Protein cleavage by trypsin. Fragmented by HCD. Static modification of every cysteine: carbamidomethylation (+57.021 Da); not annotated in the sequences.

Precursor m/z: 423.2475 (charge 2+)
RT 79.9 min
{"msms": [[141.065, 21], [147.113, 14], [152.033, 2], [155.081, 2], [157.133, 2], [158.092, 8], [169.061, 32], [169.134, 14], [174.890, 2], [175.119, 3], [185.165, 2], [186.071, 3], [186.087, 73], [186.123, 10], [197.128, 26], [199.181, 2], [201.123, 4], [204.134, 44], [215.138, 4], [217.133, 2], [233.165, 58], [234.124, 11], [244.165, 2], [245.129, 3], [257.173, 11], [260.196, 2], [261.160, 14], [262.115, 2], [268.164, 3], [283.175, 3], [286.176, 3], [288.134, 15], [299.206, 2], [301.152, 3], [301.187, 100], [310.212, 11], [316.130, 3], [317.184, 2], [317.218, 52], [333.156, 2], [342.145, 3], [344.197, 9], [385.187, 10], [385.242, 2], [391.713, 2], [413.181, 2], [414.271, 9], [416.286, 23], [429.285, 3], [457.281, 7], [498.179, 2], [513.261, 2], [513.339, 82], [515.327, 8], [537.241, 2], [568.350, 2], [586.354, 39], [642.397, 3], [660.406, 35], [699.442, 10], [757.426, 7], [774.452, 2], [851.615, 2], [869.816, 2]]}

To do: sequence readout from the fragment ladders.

The neutral mass of the precursor (m/z 423.2475, 2+) is 844.480 Da.

y series (read from the C-terminus; start 19.018, water plus a proton):
y1 147.113: +128.095 = K
y2 204.134: +57.021 = G
y3 317.218: +113.084 = L/I
y4 416.286: +99.068 = V
y5 513.339: +97.053 = P
y6 660.406: +147.067 = F
y7 774.452: +114.046 = N
The whole peptide (MH+) lies 71.04 above the last y ion, matching A

Start at 1.007 (a proton) and follow the b series from the N-terminus:
b2 186.087: +185.080 = a gap that fits A + N, or G + Q (order open)
b3 333.156: +147.069 = F

The matching peptide is ANFPVLGK; 844.481 Da is its calculated mass. These steps cannot tell L from I.

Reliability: confident, 99%
Peaks accounted for:
147.11  y1
204.13  y2
317.22  y3
416.29  y4
513.34  y5
257.17  y5^2
660.41  y6
774.45  y7
186.09  b2
333.16  b3
186.12  y2-18
299.21  y3-18
757.43  y7-17
169.06  b2-17
316.13  b3-17
413.18  b4-17
158.09  a2
169.13  internal-PV-28
197.13  internal-PV
217.13  internal-FP-28
245.13  internal-FP
310.21  internal-PVL
344.20  internal-FPV
457.28  internal-FPVL
Probable co-eluting peptide: FLATLPGK (2+), giving b2 261.16, y3 301.19, y4 414.27, y6 586.35, y7 699.44